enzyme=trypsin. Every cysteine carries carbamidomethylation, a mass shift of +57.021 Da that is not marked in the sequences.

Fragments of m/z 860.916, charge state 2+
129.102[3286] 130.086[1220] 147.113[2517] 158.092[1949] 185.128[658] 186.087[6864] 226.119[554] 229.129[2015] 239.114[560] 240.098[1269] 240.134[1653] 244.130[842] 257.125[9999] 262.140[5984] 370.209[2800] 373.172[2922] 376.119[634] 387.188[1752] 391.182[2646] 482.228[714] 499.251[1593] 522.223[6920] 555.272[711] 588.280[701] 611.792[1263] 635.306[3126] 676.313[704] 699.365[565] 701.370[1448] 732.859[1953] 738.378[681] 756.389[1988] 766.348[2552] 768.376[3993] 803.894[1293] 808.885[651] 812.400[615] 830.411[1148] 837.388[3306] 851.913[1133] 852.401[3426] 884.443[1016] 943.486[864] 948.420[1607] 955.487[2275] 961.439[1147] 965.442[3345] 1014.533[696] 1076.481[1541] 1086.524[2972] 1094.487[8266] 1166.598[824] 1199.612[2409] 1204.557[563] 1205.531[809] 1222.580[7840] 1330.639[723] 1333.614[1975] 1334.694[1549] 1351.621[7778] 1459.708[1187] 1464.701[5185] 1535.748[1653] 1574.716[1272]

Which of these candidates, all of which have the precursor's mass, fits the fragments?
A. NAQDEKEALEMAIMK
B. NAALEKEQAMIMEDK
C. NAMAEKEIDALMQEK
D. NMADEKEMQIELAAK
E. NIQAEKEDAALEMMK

Answer: B
b and y ions matched: 6 for A, 29 for B, 6 for C, 4 for D and 3 for E.

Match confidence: very high, 99%
Fragment annotation: {"y1": 147.113, "y2": 262.140, "y3": 391.182, "y4": 522.223, "y5": 635.306, "y6": 766.348, "y7": 837.388, "y8": 965.442, "y9": 1094.487, "y10": 1222.580, "y10^2+": 611.792, "y11": 1351.621, "y11^2+": 676.313, "y12": 1464.701, "y12^2+": 732.859, "y13": 1535.748, "y13^2+": 768.376, "y14^2+": 803.894, "b2": 186.087, "b3": 257.125, "b4": 370.209, "b5": 499.251, "b7": 756.389, "b8": 884.443, "b9": 955.487, "b10": 1086.524, "b11": 1199.612, "b12": 1330.639, "b14": 1574.716, "y1-H2O": 129.102, "y1-NH3": 130.086, "y2-H2O": 244.130, "y3-H2O": 373.172, "y8-NH3": 948.420, "y9-H2O": 1076.481, "y11-H2O": 1333.614, "b3-H2O": 239.114, "b3-NH3": 240.098, "b5-NH3": 482.228, "b7-H2O": 738.378, "a2": 158.092, "a3": 229.129, "precursor-H2O^2+": 851.913, "precursor-NH3^2+": 852.401, "int AL": 185.128, "int MED": 376.119, "int EKE": 387.188}